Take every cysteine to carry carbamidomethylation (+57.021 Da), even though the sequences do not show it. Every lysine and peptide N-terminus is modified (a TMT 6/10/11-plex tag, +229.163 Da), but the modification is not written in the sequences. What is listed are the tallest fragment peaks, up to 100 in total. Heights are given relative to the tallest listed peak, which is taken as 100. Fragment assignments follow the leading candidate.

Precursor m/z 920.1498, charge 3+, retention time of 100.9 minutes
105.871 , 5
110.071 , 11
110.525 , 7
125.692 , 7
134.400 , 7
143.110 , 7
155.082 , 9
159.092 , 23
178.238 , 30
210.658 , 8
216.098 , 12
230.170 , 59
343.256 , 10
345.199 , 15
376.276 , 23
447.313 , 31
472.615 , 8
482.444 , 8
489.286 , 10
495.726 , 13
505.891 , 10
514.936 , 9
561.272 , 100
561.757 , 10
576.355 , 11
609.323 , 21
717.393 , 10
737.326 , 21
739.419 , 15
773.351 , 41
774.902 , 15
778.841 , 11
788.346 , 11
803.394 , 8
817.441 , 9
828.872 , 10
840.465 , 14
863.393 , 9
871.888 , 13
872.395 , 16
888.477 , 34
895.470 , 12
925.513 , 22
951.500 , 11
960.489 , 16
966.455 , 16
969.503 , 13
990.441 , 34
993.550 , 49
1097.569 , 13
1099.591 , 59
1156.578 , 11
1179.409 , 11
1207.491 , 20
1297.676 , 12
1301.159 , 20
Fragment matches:
230.170	intact tag
345.199	b1
376.276	y1
447.313	y2
561.272	b3
576.355	y3
609.323	b7(2+)
739.419	y4
773.351	b5
774.902	b10(2+)
840.465	y5
895.470	b12(2+)
951.500	y6-H2O
969.503	y6
993.550	y13(2+)
1097.569	y7
1099.591	y15(2+)
1156.578	b16(2+)
1297.676	y9
Best match: DTDPDSKPFSLQETYEAK, probability 99%
Mods: only the fixed ones
Chemical formula: C114[13C]12H195N24[15N]3O41
Calculated monoisotopic mass: 2757.4317 Da
Error: -1.5 ppm
Backbone bonds with an ion: 13 of 17

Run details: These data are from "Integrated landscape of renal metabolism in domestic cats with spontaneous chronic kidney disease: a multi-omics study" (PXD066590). The sample originates from Felis catus. Sample details: material: kidney medulla. Digested with trypsin. For these measurements the instrument was Orbitrap Fusion Lumos.